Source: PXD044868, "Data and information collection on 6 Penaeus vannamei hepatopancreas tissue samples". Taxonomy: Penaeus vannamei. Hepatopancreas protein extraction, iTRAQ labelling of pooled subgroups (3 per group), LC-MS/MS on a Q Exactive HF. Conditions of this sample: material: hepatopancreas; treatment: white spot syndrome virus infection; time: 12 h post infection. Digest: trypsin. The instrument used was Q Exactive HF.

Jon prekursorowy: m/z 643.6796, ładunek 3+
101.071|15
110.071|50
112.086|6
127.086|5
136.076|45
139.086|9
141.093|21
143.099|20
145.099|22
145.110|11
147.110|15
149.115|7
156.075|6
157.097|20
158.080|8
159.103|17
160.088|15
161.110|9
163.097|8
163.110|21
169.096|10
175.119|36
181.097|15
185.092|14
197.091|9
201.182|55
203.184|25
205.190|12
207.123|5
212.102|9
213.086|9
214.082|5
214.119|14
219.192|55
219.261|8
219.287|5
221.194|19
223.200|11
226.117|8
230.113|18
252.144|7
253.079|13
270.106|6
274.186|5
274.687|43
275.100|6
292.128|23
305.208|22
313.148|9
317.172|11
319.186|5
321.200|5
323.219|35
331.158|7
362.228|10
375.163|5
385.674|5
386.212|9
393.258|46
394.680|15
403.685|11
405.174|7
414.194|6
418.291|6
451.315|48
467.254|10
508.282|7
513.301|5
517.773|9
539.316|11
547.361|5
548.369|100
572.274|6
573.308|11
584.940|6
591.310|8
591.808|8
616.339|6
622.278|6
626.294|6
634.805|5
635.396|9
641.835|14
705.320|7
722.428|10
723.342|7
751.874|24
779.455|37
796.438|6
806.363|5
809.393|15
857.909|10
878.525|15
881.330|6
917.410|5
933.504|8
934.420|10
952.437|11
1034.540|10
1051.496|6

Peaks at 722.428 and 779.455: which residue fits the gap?
The interval measures 57.027 and matches glycine (G), residue mass 57.021.

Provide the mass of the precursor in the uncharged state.
Result 1928.017 Da; calc: (m/z − 1.00728) × 3.

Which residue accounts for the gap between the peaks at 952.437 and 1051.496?
The separation is 99.059, consistent with valine (V) at residue mass 99.068.

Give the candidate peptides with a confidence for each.
YQTQTTTQVVGSSPK[iTRAQ8plex] - 0.99

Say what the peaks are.
451.315 = y1 +K[iTRAQ8plex], 548.369 = y2 +P, 274.687 = y2^2+, 635.396 = y3 +S, 722.428 = y4 +S, 779.455 = y5 +G, 878.525 = y6 +V, 292.128 = b2 +YQ, 622.278 = b5 +TQT, 952.437 = b8 +TTQ, 1051.496 = b9 +V, 275.100 = b2-NH3, 375.163 = b3-H2O, 705.320 = b6-H2O, 806.363 = b7-H2O, 934.420 = b8-H2O, 313.148 = int. TQT-H2O, 331.158 = int. TQT, 101.071 = immonium Q, 136.076 = immonium Y

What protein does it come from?
Uncharacterized protein (C7M84_007466, A0A3R7QPP9), residues 147 to 161.

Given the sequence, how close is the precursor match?
The error is +0.6 ppm relative to the theoretical m/z of 643.6792.

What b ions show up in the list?
b2, b5, b8 and b9.

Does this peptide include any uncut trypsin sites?
Zero.